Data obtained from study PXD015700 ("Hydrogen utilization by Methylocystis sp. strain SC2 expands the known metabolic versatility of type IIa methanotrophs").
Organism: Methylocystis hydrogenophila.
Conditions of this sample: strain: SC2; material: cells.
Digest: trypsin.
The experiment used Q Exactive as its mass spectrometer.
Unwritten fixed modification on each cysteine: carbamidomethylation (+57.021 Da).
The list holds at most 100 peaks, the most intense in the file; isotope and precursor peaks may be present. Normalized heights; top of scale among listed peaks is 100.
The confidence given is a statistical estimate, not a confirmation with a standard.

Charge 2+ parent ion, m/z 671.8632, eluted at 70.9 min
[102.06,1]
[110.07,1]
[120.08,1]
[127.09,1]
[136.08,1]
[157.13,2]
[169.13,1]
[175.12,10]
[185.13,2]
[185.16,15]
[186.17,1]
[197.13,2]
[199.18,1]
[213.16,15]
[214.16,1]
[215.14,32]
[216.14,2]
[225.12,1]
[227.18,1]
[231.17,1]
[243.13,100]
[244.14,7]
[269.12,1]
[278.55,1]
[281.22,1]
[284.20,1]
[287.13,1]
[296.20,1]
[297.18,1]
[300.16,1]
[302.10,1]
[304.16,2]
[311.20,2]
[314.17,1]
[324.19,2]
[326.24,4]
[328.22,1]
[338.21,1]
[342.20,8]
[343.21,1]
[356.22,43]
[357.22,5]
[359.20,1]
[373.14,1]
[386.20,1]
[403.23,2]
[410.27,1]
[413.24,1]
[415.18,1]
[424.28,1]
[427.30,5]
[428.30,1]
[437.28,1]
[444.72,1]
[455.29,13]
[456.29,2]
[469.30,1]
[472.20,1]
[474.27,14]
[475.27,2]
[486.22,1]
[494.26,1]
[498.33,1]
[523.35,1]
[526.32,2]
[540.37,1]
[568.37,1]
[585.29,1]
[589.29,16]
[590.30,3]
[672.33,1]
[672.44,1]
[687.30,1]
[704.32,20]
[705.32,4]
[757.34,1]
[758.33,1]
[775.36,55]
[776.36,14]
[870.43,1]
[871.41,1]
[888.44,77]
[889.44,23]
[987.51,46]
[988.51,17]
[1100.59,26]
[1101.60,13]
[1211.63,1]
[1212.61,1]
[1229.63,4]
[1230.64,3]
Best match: IEIVLADDAVER (confidence 99%)
Modified residues: none
Molecular formula: C58H99N15O21
Calculated monoisotopic mass: 1341.7140 Da
Matched intensity: 96%
Source protein: Nitrogen regulatory protein P-II (EHO51_09285, A0A3G8M591)
Position in protein: 61-72
Identified fragments: y(1) 175.12, y(2) 304.16, y(3) 403.23, y(4) 474.27, y(5) 589.29, y(6) 704.32, y(7) 775.36, y(8) 888.44, y(8)++ 444.72, y(9) 987.51, y(9)++ 494.26, y(10) 1100.59, y(11) 1229.63, b(2) 243.13, b(3) 356.22, b(4) 455.29, b(5) 568.37, y(2)-NH3 287.13, y(3)-NH3 386.20, y(7)-H2O 757.34, y(7)-NH3 758.33, y(8)-H2O 870.43, y(8)-NH3 871.41, y(11)-H2O 1211.63, y(11)-NH3 1212.61, b(2)-H2O 225.12, b(3)-H2O 338.21, b(4)-H2O 437.28, a(2) 215.14, a(3) 328.22, int. LA-CO 157.13, int. LA 185.13, int. IV-CO 185.16, int. IV 213.16, int. VLA 284.20, int. LAD 300.16, int. ADD 302.10, int. EIV-H2O 324.19, int. IVL 326.24, int. EIV 342.20, int. ADDA 373.14, int. LADD 415.18, imm(E) 102.06, int. IV-CO isotope 186.17, int. IV isotope 214.16, a(2) isotope 216.14, b(2) isotope 244.14, int. EIV isotope 343.21, b(3) isotope 357.22, b(4) isotope 456.29, y(4) isotope 475.27, y(5) isotope 590.30, y(6) isotope 705.32, y(7) isotope 776.36, y(8) isotope 889.44, y(9) isotope 988.51, y(10) isotope 1101.60